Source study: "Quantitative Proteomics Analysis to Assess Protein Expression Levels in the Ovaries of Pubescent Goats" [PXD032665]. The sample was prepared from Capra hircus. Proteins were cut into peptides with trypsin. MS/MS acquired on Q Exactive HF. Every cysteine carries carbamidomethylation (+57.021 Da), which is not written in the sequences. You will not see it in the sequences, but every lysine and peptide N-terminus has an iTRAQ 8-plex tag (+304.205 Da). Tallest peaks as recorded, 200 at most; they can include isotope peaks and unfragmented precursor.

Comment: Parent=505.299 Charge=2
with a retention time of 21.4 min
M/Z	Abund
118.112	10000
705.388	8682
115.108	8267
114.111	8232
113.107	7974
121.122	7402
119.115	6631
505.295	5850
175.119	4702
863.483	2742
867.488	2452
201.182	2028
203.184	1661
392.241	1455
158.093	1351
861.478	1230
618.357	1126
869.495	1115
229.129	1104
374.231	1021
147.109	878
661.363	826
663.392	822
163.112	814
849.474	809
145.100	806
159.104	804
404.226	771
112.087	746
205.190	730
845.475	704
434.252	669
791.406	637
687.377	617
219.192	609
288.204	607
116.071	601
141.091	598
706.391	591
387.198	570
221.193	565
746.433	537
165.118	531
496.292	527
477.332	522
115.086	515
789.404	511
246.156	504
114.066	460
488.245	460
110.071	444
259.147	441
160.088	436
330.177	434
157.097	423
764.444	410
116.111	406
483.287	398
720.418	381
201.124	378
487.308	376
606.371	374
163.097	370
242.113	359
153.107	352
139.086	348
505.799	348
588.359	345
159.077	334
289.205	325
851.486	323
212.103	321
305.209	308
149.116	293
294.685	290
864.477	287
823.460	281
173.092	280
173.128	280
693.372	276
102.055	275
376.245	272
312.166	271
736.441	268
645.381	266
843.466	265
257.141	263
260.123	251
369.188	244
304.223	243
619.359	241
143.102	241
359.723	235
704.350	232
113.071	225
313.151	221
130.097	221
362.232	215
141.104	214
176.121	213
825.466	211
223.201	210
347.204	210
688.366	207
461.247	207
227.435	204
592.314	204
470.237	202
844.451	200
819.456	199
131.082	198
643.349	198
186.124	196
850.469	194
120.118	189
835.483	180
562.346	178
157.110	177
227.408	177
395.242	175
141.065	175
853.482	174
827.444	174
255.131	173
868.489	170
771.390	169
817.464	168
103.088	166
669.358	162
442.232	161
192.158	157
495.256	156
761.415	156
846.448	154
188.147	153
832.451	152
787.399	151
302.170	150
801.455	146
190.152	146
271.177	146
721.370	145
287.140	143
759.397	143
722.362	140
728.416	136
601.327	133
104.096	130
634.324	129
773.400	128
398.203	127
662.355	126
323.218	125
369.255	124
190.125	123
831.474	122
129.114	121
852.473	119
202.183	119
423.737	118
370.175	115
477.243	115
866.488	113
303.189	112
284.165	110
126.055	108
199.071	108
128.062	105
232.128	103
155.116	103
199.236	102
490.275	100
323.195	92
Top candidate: SLTGTAR
Certainty: 90%
Mods: only the fixed ones; Explained intensity: 52%; Cleavages seen: 5 of 6; Stretches of unproven order: L2-T3
Peak annotations: 118.112: reporter ion, 115.108: reporter ion, 114.111: reporter ion, 113.107: reporter ion, 121.122: reporter ion, 119.115: reporter ion, 175.119: y1, 392.241: b1, 158.093: y1-NH3, 618.357: y6, 229.129: y2-NH3, 663.392: b4, 404.226: y4, 112.087: imm R-NH3, 387.198: y4-NH3, 746.433: b5-H2O, 496.292: parent-H2O++, 477.332: a2, 246.156: y2, 488.245: y5-NH3, 330.177: y3-NH3, 764.444: b5, 116.111: reporter ion, 606.371: b3, 242.113: TGT-H2O internal, 645.381: b4-H2O, 260.123: TGT internal, 619.359: y6 M+1, 176.121: y1 M+1, 347.204: y3, 120.118: reporter ion, 835.483: b6, 817.464: b6-H2O, 601.327: y6-NH3, 129.114: imm R